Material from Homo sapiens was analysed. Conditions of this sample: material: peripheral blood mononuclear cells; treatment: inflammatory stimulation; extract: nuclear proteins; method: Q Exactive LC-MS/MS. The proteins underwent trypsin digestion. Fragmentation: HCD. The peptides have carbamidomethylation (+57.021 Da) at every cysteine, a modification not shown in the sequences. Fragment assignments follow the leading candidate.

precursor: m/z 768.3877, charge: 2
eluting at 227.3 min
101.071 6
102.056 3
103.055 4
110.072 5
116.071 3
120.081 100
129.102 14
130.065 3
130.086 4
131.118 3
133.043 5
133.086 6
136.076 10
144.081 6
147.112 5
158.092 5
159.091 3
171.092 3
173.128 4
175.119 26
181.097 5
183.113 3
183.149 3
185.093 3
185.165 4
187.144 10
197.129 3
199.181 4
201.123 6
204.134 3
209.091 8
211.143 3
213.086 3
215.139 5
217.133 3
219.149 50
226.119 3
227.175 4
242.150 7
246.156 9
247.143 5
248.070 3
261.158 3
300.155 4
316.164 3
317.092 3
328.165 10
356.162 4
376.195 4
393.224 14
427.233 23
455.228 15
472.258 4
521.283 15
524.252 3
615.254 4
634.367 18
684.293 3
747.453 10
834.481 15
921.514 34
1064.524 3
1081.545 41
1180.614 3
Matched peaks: y1 +R 175.12, y2 +A 246.16, y3 +F 393.22, y4 +Q 521.28, y5 +L 634.37, y6 +L 747.45, y7 +S 834.48, y8 +S 921.51, y9 +C 1081.55, y10 +V 1180.61, b2 +[Gln->pyro-Glu]-QP 209.09, b3 +F 356.16, b4 +V 455.23, b5 +C 615.25, y1-NH3 158.09, y3-NH3 376.20, y9-NH3 1064.52, a2 181.10, a3 328.17, a4 427.23, int SL-CO 173.13, int SL-H2O 183.11, int LL-CO 199.18, int SL 201.12, int FV-CO 219.15, int LL 227.18, int LQ 242.15, int FV 247.14, int CS 248.07, imm Q 101.07, imm F 120.08, imm C(cam) 133.04
Top candidate: [Gln->pyro-Glu]-QPFVCSSLLQFAR
Reliability: very strong, 99%
Other contenders: n/a
Modifications: cyclisation to pyroglutamate on the N-terminus; Elemental formula: C70H106N18O19S; Organism: Homo sapiens; Observed mass: 1534.761 Da